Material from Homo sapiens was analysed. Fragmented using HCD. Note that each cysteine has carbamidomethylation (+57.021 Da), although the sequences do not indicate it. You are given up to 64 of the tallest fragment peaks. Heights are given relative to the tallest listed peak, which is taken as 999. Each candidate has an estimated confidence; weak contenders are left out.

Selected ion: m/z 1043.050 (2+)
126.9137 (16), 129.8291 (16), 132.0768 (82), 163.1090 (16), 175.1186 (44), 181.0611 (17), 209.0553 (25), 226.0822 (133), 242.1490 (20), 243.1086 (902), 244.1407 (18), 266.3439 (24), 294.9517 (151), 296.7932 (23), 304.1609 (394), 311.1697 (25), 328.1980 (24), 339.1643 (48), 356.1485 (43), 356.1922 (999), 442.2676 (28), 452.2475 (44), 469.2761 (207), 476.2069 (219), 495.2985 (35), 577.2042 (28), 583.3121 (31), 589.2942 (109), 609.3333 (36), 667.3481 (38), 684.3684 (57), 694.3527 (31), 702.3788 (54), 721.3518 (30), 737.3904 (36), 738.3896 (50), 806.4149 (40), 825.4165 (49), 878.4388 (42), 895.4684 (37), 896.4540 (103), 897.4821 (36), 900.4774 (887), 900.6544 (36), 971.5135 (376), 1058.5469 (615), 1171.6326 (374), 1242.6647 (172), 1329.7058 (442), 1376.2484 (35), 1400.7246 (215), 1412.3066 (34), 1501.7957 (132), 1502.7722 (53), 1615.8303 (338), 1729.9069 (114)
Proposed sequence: NQLINTASALSAPTLLGDER isolated at M+1
Chance of being right: 0.90
Modified residues: none
Molecular formula: C88H150N26O32
Share of listed intensity explained: 88%
Backbone bonds with an ion: 16 of 19
Source protein: Nucleoporin p54 (NUP54, Q7Z3B4)
Residues: 115-134
Species: Homo sapiens
Order taken from the database: N1-Q2, P13-T14, G17-D18
Peak labels:
175.1186  y1
226.0822  b2-NH3
242.1490  internal QL
243.1086  b2
304.1609  y2
328.1980  a3
339.1643  b3-NH3
356.1922  b3
442.2676  internal LINT
452.2475  b4-NH3
469.2761  b4
476.2069  y4
583.3121  b5
589.2942  y5
667.3481  b6-NH3
684.3684  b6
702.3788  y6
737.3904  b7-H2O
738.3896  b7-H2O iso1
825.4165  b8-NH3
895.4684  b9-H2O
896.4540  b9-NH3
900.4774  y8
971.5135  y9
1058.5469  y10
1171.6326  y11
1242.6647  y12
1329.7058  y13
1400.7246  y14
1501.7957  y15
1615.8303  y16